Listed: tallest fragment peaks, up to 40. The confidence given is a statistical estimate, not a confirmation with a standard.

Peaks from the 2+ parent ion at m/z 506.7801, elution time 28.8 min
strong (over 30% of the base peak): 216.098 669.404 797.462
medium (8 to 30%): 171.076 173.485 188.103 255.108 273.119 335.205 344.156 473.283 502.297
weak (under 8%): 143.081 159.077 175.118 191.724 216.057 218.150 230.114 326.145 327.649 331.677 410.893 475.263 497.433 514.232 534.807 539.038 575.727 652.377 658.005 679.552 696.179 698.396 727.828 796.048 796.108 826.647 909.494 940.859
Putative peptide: NTGAPVAVQR, 0.99
Calculated mass: 1011.5461 Da
Error: -0.5 ppm
Explained intensity: 64%
Protein's organism: Chlamydomonas reinhardtii
Precursor neutral mass: 1011.546 Da
Fragment assignments:
159.08: int TG
175.12: y1
188.10: a2
216.10: b2
230.11: int TGA
255.11: b3-H2O
273.12: b3
326.15: b4-H2O
335.21: y6++
344.16: b4
473.28: y4
652.38: y6-NH3
669.40: y6
797.46: y8

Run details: The sample was prepared from Chlamydomonas reinhardtii. Proteolysis was carried out with trypsin. Run on Orbitrap Fusion.